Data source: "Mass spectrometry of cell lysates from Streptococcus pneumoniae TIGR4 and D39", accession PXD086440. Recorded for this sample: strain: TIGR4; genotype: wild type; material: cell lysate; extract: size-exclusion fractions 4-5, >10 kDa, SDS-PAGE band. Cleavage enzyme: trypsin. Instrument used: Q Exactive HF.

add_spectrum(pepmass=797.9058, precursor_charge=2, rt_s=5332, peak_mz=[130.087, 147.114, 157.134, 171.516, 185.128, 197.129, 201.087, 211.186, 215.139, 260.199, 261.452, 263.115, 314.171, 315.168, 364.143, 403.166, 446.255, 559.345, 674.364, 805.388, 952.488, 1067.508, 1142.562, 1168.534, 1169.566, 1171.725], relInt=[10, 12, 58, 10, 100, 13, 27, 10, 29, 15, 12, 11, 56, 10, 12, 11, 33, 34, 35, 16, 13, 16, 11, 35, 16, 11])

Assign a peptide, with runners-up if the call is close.
LAELTDFMDLGELK (secure)

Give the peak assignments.
147.114	y1
260.199	y2
446.255	y4
559.345	y5
674.364	y6
952.488	y8
1067.508	y9
1168.534	y10
185.128	b2
314.171	b3
130.087	y1-17
157.134	a2
197.129	internal-LT-18
201.087	internal-AE
215.139	internal-LT

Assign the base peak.
The signal at m/z 185.128 corresponds to b2, namely the first 2 residues (LA), charge 1+.